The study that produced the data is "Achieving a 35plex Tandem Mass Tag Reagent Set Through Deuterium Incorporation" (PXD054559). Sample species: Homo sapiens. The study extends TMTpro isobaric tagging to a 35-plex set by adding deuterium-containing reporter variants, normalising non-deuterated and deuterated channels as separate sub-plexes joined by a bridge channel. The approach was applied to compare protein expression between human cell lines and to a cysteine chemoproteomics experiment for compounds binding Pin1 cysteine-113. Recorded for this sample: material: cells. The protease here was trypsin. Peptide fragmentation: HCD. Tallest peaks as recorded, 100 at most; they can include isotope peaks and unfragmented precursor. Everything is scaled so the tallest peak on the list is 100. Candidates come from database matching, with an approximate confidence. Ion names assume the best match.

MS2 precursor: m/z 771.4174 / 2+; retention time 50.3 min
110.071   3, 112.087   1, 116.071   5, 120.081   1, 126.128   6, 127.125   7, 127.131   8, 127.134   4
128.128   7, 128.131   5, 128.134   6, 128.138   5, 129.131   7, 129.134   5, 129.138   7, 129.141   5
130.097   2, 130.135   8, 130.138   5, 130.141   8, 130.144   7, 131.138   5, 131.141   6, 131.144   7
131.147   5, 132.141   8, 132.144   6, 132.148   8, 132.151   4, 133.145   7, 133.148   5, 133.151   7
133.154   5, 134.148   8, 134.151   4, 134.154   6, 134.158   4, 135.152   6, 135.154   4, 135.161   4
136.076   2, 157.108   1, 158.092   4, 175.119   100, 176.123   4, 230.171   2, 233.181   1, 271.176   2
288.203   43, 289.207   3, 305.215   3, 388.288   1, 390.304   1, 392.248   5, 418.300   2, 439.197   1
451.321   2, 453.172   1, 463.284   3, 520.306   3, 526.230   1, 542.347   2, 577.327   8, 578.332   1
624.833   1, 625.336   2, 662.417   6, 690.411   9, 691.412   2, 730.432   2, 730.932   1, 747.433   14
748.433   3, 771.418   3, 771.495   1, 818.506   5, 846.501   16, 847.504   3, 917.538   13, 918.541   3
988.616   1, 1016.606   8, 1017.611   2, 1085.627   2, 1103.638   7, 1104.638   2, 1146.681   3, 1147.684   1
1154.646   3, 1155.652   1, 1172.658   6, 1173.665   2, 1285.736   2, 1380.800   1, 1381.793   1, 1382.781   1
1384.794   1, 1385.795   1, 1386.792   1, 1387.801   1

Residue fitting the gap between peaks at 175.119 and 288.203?
Between the peaks lies a gap of 113.084, matching leucine or isoleucine (L/I), for which the residue mass is 113.084.

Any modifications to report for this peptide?
Yes (a TMTpro tag on the N-terminus and trioxidation on C11).

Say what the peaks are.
[(112.087, "imm. R-NH3"), (126.128, "tag reporter"), (127.125, "tag reporter"), (127.131, "tag reporter"), (127.134, "tag reporter"), (128.128, "tag reporter"), (128.131, "tag reporter"), (128.134, "tag reporter"), (128.138, "tag reporter"), (129.131, "tag reporter"), (129.134, "tag reporter"), (129.138, "tag reporter"), (129.141, "tag reporter"), (130.135, "tag reporter"), (130.138, "tag reporter"), (130.141, "tag reporter"), (130.144, "tag reporter"), (131.138, "tag reporter"), (131.141, "tag reporter"), (131.144, "tag reporter"), (131.147, "tag reporter"), (132.141, "tag reporter"), (132.144, "tag reporter"), (132.148, "tag reporter"), (132.151, "tag reporter"), (133.145, "tag reporter"), (133.148, "tag reporter"), (133.151, "tag reporter"), (133.154, "tag reporter"), (134.148, "tag reporter"), (134.151, "tag reporter"), (134.154, "tag reporter"), (134.158, "tag reporter"), (135.152, "tag reporter"), (135.154, "tag reporter"), (135.161, "tag reporter"), (157.108, "y1-H2O"), (158.092, "y1-NH3"), (175.119, "y1"), (176.123, "y1 iso1"), (271.176, "y2-NH3"), (288.203, "y2"), (289.207, "y2 iso1"), (305.215, "intact tag"), (392.248, "b1"), (439.197, "y3"), (463.284, "b2"), (520.306, "b3"), (526.230, "y4"), (577.327, "b4"), (578.332, "b4 iso1"), (662.417, "a5"), (690.411, "b5"), (691.412, "b5 iso1"), (747.433, "b6"), (748.433, "b6 iso1"), (771.418, "p++"), (818.506, "a7"), (846.501, "b7"), (847.504, "b7 iso1"), (917.538, "b8"), (918.541, "b8 iso1"), (988.616, "a9"), (1016.606, "b9"), (1017.611, "b9 iso1"), (1085.627, "b10-H2O"), (1103.638, "b10"), (1104.638, "b10 iso1")]

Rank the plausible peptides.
{"(+304.21)-SAGGIGVAVSC(+47.98)IR": "90%"}